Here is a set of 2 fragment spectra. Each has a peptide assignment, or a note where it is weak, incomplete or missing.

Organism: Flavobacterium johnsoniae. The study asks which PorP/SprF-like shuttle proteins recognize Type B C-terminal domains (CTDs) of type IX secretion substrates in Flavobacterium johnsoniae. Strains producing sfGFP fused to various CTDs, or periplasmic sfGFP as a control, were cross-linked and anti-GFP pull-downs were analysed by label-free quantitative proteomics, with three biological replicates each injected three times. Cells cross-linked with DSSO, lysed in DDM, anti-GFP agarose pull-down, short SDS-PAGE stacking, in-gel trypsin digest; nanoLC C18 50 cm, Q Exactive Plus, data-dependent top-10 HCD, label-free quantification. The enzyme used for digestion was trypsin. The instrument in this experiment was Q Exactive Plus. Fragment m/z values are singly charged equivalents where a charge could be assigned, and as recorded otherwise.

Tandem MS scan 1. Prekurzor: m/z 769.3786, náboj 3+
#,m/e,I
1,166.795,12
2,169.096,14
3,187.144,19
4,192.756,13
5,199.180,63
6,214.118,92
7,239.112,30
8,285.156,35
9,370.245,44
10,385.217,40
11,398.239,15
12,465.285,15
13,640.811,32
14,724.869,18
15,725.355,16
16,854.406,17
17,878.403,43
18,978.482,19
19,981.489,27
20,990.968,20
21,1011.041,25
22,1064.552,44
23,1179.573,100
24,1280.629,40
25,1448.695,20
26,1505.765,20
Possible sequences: {"GGVLAMANSGPATN[Deamidated]GSQFFITHK": "good"}
Error: -0.9 ppm
Peak annotations: 169.096 [PA internal] | 214.118 [b3] | 239.112 [TH internal] | 370.245 [a5] | 385.217 [y3] | 398.239 [b5] | 640.811 [y11²⁺] | 724.869 [y13²⁺] | 1064.552 [y9] | 1179.573 [y10] | 1280.629 [y11] | 1448.695 [y13] | 1505.765 [y14]

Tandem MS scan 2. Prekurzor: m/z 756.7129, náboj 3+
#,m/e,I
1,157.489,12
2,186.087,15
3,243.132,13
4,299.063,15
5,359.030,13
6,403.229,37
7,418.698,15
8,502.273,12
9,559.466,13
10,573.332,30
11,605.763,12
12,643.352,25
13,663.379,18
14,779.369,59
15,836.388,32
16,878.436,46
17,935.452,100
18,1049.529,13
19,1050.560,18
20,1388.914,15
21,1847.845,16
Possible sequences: {"LGEHNID[Carbamidomethyl]VLEGNEQFINAAK": "speculative", "[Carbamidomethyl]-LGEHNIDVLEGNEQFINAAK": "speculative", "LGE[Carbamidomethyl]HNIDVLEGNEQFINAAK": "speculative", "LGEH[Carbamidomethyl]NIDVLEGNEQFINAAK": "speculative"}
The peaks do not settle the modification site.
Peak annotations (best match): 186.087 [NA internal] | 243.132 [LE internal] | 403.229 [y4] | 418.698 [b7²⁺] | 663.379 [y6] | 836.388 [b7] | 935.452 [b8]